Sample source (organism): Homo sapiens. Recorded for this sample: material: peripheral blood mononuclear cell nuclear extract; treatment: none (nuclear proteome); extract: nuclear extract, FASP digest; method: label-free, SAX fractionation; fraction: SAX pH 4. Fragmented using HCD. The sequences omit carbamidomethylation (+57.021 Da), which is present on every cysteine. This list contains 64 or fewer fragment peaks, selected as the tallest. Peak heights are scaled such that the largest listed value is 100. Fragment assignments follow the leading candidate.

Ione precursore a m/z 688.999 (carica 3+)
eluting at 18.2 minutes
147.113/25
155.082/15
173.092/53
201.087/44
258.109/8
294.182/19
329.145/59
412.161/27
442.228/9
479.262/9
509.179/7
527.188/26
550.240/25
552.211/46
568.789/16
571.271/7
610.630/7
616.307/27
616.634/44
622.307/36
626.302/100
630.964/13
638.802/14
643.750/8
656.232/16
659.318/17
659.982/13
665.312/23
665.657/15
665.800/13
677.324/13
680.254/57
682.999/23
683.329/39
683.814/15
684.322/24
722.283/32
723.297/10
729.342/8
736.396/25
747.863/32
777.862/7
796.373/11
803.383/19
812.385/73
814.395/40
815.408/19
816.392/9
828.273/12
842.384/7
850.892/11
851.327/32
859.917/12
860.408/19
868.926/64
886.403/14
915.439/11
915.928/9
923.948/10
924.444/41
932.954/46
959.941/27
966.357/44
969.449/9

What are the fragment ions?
{"y(1) +K": 147.113, "y(2) +F": 294.182, "y(4) +NA": 479.262, "y(6) +KE": 736.396, "y(9) 2+ +RED": 568.789, "y(10) 2+ +D": 626.302, "y(11) 2+ +D": 683.814, "y(12) 2+ +K": 747.863, "y(13) 2+ +E": 812.385, "y(14) 2+ +I": 868.926, "y(15) 2+ +Q": 932.954, "y(15) 3+": 622.307, "b(2) +AE": 201.087, "b(3) +Q": 329.145, "b(4) +I": 442.228, "b(5) +E": 571.271, "b(7) +KD": 814.395, "b(12) 2+": 729.342, "b(14) 2+ +EN": 850.892, "b(15) 2+ +A": 886.403, "b(16) 2+ +F": 959.941, "y(13)-H2O 2+": 803.383, "y(14)-H2O 2+": 859.917, "y(14)-NH3 2+": 860.408, "y(15)-H2O 2+": 923.948, "y(15)-NH3 2+": 924.444, "b(14)-NH3 2+": 842.384, "a(2)": 173.092, "p-H2O 3+": 682.999, "p-NH3 3+": 683.329, "int EQ": 258.109, "y(11) 2+ M+1": 684.322}

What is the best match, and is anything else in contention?
* AEQIEKDDREDKENAFK [99%]